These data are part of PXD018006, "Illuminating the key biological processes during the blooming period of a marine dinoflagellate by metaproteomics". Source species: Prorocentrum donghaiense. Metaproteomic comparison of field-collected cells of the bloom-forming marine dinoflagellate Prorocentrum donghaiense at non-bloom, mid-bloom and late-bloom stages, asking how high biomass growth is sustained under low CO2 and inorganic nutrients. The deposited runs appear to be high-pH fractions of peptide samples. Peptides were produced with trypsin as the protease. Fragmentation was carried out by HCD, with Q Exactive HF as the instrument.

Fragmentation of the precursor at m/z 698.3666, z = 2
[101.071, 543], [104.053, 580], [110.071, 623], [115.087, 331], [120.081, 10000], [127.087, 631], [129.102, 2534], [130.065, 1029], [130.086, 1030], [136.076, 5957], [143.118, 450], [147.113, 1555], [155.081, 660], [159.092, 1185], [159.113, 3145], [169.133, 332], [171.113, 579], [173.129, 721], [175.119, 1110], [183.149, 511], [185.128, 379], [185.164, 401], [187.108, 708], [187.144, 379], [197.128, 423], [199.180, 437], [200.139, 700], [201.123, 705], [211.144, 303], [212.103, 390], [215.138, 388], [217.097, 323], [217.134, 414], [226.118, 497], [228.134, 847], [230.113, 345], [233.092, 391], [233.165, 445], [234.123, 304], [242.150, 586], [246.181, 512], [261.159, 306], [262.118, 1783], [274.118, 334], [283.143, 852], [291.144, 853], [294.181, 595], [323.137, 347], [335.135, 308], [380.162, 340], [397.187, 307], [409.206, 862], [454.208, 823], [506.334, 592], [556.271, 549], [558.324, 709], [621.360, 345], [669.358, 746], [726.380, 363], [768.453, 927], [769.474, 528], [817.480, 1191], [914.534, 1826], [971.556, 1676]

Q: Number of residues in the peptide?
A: The peptide has 13 residues.

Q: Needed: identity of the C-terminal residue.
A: K, that is, lysine.

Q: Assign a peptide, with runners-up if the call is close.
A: GGFYGPPVDFIVK
Confidence: 99%

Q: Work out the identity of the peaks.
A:
120.081	immonium F
127.087	int GP-CO
129.102	y1-H2O+
130.086	y1-NH3+
136.076	immonium Y
147.113	y1+
155.081	int GP
169.133	int PV-CO
197.128	int PV
233.165	int FI-CO
234.123	a3+
246.181	y2+
261.159	int FI
262.118	b3+
294.181	int PPV
409.206	int PPVD
506.334	y4+
621.360	y5+
669.358	int PPVDFI
817.480	y7+
914.534	y8+
971.556	y9+

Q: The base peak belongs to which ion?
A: Assignment for m/z 120.081: immonium F, i.e. the immonium ion of phenylalanine.

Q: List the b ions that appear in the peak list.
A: b3.